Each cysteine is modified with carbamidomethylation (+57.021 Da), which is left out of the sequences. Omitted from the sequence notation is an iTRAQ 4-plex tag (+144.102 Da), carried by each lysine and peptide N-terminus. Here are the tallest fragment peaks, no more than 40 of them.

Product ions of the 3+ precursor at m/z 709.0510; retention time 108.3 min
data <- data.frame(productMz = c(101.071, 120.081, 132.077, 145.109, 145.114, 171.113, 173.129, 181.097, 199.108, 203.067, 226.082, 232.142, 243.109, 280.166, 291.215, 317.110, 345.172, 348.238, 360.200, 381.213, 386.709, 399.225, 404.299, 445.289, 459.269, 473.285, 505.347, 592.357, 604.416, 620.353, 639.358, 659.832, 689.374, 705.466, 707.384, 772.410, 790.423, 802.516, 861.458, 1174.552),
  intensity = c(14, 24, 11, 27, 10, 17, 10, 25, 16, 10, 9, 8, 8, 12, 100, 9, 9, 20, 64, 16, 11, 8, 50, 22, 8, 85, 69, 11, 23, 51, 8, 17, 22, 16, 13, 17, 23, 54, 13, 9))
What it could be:
1) SQIFSTASDNQPTVTIK | very strong, 99%
Mods: only the fixed ones
Formula: C87[13C]6H153N23[15N]2O31
Monoisotopic mass: 2124.1306 Da
Bond coverage: 11 of 16
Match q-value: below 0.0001
Observed mass: 2124.131 Da
Order not fixed by the main ion series: T6-Q11
Annotated peaks: y1 291.22; b3 473.29; y3 505.35; b2 360.20; y6 802.52; b4 620.35; y2 404.30; tag ion 145.11; internal-PT-H2O 181.10; Imm-F 120.08; y4 604.42; b6-H2O 790.42; b5-H2O 689.37; a3 445.29; internal-PT-CO 171.11; internal-PT 199.11; y5 705.47; Imm-Q 101.07; b5 707.38; b7-H2O 861.46; a4 592.36; internal-SD 203.07; internal-SDN 317.11; b1 232.14; internal-NQ 243.11; internal-PTVT 399.23

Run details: The sample under study is from Mus musculus. Conditions of this sample: material: primary astrocytes; extract: singly phosphorylated peptides; fraction: 2. The digestion used trypsin. Mass spectrometer used: Q Exactive.